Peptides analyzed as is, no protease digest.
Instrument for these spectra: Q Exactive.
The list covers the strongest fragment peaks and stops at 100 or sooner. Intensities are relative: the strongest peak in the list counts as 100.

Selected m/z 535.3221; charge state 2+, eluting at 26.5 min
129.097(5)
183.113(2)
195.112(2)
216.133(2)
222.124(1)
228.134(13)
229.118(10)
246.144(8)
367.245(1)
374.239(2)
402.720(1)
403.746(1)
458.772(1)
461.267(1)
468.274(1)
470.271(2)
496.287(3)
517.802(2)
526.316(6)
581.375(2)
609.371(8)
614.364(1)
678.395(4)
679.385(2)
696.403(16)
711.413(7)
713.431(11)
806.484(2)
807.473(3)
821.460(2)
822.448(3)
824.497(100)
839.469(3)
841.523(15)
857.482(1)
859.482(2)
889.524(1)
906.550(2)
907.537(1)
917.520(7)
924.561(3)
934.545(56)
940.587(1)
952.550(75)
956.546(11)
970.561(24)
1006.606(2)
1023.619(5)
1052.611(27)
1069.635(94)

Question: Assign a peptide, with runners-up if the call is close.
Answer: LPRELSKQV
Probability correct: 0.99

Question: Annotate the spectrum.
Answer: 216.133 = int. SK, 228.134 = y2-H2O, 229.118 = y2-NH3, 246.144 = y2, 367.245 = b3, 374.239 = y3, 403.746 = b7-H2O++, 461.267 = y4, 496.287 = b4, 526.316 = precursor-H2O++, 581.375 = a5, 609.371 = b5, 678.395 = b6-H2O, 696.403 = b6, 711.413 = int. PRELSK, 806.484 = b7-H2O, 807.473 = b7-NH3, 824.497 = b7, 924.561 = a8, 934.545 = b8-H2O, 952.550 = b8, 956.546 = y8, 1069.635 = precursor